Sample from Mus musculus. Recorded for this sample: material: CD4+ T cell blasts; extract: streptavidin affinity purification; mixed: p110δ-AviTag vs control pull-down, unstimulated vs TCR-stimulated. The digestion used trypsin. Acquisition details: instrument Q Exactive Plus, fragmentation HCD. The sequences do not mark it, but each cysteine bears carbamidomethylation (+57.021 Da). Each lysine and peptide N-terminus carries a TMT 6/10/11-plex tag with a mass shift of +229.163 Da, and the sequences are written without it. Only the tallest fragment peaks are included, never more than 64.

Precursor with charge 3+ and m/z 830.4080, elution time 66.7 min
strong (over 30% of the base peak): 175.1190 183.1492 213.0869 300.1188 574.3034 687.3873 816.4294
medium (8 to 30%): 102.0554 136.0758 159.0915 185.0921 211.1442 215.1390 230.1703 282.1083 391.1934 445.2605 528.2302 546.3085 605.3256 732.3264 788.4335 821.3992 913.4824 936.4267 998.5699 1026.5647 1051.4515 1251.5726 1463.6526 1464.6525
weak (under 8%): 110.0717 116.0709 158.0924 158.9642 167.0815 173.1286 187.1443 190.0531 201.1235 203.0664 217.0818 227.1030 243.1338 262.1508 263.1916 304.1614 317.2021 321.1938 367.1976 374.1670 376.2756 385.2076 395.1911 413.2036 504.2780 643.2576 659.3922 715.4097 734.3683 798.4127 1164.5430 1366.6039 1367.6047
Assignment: SQELEPIPDSLDDSETISER
Match confidence: secure, 99%
Calculated monoisotopic mass: 2488.2020 Da; Precursor error: +0.1 ppm; Matched intensity: 90%; Backbone bonds with an ion: 19 of 19; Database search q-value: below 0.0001; Species: Mus musculus
Fragment annotation: 102.0554 (imm E); 158.0924 (y1-NH3); 173.1286 (internal-SL-CO); 175.1190 (y1); 183.1492 (internal-PI-CO); 185.0921 (internal-PD-CO); 187.1443 (internal-TI-CO); 201.1235 (internal-SL); 203.0664 (internal-DS); 211.1442 (internal-PI); 213.0869 (internal-PD); 215.1390 (internal-TI); 217.0818 (internal-SE); 227.1030 (internal-EP); 230.1703 (intact tag); 243.1338 (internal-EL); 282.1083 (internal-PDS-H2O); 300.1188 (internal-PDS); 304.1614 (y2); 317.2021 (b1); 374.1670 (y3-NH3); 391.1934 (y3); 413.2036 (internal-IPDS); 445.2605 (b2); 504.2780 (y4); 528.2302 (internal-PDSLD); 546.3085 (a3); 574.3034 (b3); 605.3256 (y5); 643.2576 (internal-PDSLDD); 659.3922 (a4); 687.3873 (b4); 732.3264 (y13 2+); 734.3683 (y6); 788.4335 (a5); 798.4127 (b5-H2O); 816.4294 (b5); 821.3992 (y7); 913.4824 (b6); 936.4267 (y8); 998.5699 (a7); 1026.5647 (b7); 1051.4515 (y9); 1164.5430 (y10); 1251.5726 (y11); 1366.6039 (y12); 1367.6047 (y12 iso1); 1463.6526 (y13); 1464.6525 (y13 iso1)